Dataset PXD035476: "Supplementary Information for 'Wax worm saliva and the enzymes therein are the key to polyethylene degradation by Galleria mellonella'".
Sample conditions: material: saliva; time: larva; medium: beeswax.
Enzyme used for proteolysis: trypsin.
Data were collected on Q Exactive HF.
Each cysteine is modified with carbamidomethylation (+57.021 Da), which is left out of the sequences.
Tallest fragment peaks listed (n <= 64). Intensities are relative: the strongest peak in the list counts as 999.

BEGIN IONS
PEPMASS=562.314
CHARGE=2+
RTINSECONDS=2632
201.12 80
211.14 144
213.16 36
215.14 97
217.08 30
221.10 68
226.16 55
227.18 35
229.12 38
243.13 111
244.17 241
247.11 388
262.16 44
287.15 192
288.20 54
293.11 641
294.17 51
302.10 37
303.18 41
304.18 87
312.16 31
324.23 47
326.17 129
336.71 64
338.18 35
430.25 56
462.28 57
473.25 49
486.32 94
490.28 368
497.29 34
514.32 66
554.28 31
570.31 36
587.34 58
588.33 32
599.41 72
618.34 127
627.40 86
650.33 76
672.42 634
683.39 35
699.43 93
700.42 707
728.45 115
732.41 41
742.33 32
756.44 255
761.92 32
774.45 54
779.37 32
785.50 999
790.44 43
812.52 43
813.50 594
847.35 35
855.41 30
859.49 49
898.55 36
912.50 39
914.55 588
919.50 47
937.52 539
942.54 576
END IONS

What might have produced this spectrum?
SVFRPIIEY
Assignment confidence: 99%

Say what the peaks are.
785.50 -> a(7), 700.42 -> b(6), 293.11 -> y(2)-H2O, 672.42 -> a(6), 813.50 -> b(7), 914.55 -> a(8), 942.54 -> b(8), 937.52 -> y(7), 490.28 -> b(4), 514.32 -> int. FRPI, 587.34 -> b(5), 462.28 -> a(4), 294.17 -> b(5)++, 473.25 -> b(4)-NH3, 919.50 -> y(7)-H2O, 324.23 -> int. PII, 790.44 -> y(6), 570.31 -> b(5)-NH3, 683.39 -> b(6)-NH3

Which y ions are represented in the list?
y6 and y7.

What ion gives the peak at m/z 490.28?
m/z 490.28 is b(4): the first 4 residues (SVFR), charge 1+.